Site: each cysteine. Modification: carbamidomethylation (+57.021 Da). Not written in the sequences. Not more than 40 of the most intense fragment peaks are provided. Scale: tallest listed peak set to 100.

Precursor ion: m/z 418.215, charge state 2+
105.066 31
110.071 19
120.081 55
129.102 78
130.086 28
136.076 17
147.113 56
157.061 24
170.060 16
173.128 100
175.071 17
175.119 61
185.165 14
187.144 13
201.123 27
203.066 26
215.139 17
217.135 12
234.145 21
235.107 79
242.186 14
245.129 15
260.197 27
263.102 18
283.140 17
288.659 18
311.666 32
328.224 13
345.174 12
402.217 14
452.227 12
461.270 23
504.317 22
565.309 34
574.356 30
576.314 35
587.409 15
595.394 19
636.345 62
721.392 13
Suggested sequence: SDEPFLK 98%
Modified residues: none; Monoisotopic mass: 834.4123 Da; Share of listed intensity explained: 28%; Backbone bonds with an ion: 4 of 6; Precursor neutral mass: 834.415 Da; Residues whose order the peaks leave open: S1-D2, P4-F5
Marked peaks:
120.081  F immonium
129.102  y1-18
130.086  y1-17
147.113  y1
175.071  a2
203.066  b2
242.186  y2-18
260.197  y2
504.317  y4

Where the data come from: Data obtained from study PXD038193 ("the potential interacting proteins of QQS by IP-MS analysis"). The sample was obtained from Arabidopsis thaliana. Recorded for this sample: material: anthers; time: flower stage 12-15; genotype: QQS overexpression (35S:QQS-GFP); extract: anti-GFP immunoprecipitation. The protease here was trypsin. Fragmentation: HCD; instrument: LTQ.